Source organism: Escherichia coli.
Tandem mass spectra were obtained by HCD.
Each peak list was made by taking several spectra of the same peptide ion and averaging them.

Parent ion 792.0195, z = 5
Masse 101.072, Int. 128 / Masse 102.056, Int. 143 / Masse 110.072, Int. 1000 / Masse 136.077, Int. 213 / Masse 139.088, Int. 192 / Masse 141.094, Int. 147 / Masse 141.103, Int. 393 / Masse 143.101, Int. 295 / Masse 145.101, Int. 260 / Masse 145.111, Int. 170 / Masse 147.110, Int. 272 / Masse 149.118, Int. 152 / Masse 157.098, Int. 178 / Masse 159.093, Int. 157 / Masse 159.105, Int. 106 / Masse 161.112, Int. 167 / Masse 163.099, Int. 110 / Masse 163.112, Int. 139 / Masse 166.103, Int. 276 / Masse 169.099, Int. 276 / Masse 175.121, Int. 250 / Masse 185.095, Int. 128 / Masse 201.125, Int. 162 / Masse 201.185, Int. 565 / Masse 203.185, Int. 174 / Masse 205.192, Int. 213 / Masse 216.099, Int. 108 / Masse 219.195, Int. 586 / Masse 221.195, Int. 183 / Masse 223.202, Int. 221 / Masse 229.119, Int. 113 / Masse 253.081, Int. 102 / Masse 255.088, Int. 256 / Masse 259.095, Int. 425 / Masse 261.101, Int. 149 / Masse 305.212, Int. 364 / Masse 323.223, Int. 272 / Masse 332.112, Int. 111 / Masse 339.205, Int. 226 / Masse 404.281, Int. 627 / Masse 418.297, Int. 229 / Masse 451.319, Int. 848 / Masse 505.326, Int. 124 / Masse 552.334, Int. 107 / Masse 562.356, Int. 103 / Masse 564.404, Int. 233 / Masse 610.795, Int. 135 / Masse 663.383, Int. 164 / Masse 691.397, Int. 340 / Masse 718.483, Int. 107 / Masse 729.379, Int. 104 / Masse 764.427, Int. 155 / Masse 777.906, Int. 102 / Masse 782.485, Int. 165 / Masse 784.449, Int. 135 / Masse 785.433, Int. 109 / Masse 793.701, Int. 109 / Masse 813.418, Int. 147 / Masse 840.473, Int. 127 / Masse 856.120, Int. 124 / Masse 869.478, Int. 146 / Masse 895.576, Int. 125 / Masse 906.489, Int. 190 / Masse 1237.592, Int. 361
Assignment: [iTRAQ8plex]-VTGETNTDDLSPAPDAWSRPDIPLHALAM[Oxidation]LK[iTRAQ8plex]
Confidence in the match: high, 90%
Mods: an iTRAQ 8-plex tag on the N-terminus, oxidation on M29 and an iTRAQ 8-plex tag on K31; Elemental formula: C160[13C]14H279N45[15N]2O55S; Protein's organism: Escherichia coli; Order taken from the database: T5-N6, T7-D9, P12-A13, P14-L24, H25-A26, A28-M29
Fragment ions: imm(E) (102.056), imm(H) (110.072), imm(W) (159.093), tag ion (305.212), int(TDD) (332.112), b1 (404.281), y1 (451.319), b2 (505.326), y7 2+ (552.334), b3 (562.356), y2 (564.404), b4 (691.397), y4-CH4SO (718.483), y4 (782.485), y18 3+ (784.449), y20 3+ (840.473), y21 3+ (869.478), y5 (895.576), b6 (906.489), b9 (1237.592)